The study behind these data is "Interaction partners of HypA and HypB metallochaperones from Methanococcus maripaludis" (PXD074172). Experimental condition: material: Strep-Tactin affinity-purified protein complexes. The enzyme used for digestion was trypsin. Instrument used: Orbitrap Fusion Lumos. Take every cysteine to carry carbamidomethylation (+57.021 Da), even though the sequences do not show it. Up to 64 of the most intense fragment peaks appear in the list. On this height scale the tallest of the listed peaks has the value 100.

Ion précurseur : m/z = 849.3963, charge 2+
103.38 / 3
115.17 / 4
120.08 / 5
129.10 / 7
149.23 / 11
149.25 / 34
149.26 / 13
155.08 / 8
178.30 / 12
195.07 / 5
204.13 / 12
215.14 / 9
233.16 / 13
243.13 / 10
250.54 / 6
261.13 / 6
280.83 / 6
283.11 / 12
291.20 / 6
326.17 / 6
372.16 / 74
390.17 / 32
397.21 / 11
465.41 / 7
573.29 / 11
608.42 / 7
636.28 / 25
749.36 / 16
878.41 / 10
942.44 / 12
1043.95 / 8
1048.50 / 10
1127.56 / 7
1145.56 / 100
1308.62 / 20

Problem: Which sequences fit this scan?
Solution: ELM[+15.9949]YPGIEISTEDGK (very high, 99%)

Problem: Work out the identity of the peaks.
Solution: 1145.56 = y11, 372.16 = b3-H2O, 390.17 = b3, 636.28 = y6, 1308.62 = y12, 749.36 = y7, 204.13 = y2, 573.29 = y11^2+, 397.21 = internal-PGIE, 1048.50 = y10, 878.41 = y8, 243.13 = b2, 215.14 = a2, 155.08 = internal-PG, 1127.56 = y11-H2O, 129.10 = y1-H2O, 261.13 = internal-LM[+15.9949]

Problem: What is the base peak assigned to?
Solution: The ion y11 accounts for m/z 1145.56: the last 11 residues (PGIEISTEDGK), charge 1+.

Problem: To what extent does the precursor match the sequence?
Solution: The calculated m/z equals 849.4006; accordingly, the error equals -5.0 ppm.

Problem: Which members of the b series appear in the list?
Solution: b2 and b3.